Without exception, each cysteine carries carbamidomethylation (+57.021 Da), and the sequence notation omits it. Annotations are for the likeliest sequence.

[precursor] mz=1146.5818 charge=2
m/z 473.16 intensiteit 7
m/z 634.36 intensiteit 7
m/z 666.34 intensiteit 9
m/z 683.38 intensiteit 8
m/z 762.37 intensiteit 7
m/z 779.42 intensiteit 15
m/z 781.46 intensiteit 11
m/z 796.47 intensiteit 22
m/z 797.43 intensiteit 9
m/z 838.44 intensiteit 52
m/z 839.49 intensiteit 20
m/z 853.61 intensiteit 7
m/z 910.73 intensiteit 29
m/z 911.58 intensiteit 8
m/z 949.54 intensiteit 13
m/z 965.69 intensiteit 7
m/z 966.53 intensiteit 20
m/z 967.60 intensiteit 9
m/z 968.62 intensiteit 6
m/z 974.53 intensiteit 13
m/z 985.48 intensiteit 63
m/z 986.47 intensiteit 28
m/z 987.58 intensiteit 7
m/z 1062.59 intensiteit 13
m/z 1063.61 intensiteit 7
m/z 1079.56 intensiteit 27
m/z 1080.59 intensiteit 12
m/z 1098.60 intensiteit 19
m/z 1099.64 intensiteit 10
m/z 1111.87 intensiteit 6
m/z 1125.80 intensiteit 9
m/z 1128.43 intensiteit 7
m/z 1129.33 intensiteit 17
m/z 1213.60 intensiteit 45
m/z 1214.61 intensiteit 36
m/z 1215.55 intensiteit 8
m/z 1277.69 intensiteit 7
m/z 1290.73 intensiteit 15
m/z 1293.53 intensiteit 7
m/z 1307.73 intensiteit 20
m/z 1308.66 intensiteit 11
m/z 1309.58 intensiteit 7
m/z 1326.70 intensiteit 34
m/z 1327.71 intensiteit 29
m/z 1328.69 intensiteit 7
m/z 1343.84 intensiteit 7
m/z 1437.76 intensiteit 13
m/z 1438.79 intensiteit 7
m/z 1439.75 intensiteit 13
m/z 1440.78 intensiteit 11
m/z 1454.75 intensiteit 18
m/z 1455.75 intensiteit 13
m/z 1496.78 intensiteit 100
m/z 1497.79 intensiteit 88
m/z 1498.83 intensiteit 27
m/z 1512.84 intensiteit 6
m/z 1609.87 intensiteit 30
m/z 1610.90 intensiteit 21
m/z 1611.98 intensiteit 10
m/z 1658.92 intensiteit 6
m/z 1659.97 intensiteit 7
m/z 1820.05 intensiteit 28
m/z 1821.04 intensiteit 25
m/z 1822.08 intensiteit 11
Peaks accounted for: 473.16 b4 | 634.36 y5 | 666.34 b6-NH3 | 683.38 b6 | 779.42 b7-NH3 | 781.46 y6 | 796.47 b7 | 797.43 b7 iso1 | 838.44 y7 | 839.49 y7 iso1 | 910.73 y16++ | 949.54 b9-NH3 | 965.69 y17-H2O++ | 966.53 b9 | 967.60 b9 iso1 | 974.53 y17++ | 985.48 y8 | 986.47 y8 iso1 | 1062.59 b10-NH3 | 1063.61 b10-NH3 iso1 | 1079.56 b10 | 1098.60 y9 | 1099.64 y9 iso1 | 1213.60 y10 | 1214.61 y10 iso1 | 1290.73 b12-NH3 | 1307.73 b12 | 1326.70 y11 | 1327.71 y11 iso1 | 1437.76 b13-NH3 | 1438.79 b13-NH3 iso1 | 1439.75 y12 | 1440.78 y12 iso1 | 1454.75 b13 | 1455.75 b13 iso1 | 1496.78 y13 | 1497.79 y13 iso1 | 1609.87 y14 | 1610.90 y14 iso1 | 1658.92 b15 | 1659.97 b15 iso1 | 1820.05 y16 | 1821.04 y16 iso1
Proposed peptide: DDNQPIIGLLDIFGFENFPK
Match probability: 0.99
Competing matches: nothing close
Mods: none; Molecular formula: C107H158N24O32; Monoisotopic mass: 2291.1474 Da; Precursor mass error: +0.7 ppm; Matched intensity: 83%; Bond coverage: 12 of 19; Protein match: non-specific serine/threonine protein kinase (CGI_10007692, K1P7T4); Position in protein: 366-385; Organism: Magallana gigas; Order not shown by the fragments: D1-N3, P5-I6, E16-K20

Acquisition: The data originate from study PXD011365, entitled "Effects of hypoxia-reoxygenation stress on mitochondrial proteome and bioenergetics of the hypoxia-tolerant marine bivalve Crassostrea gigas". organism=Magallana gigas. Recorded for this sample: material: gill mitochondria; extract: phosphoprotein-enriched mitochondrial proteins. The proteins underwent trypsin digestion. Fragment masses are of low resolution, good to about 0.5 m/z.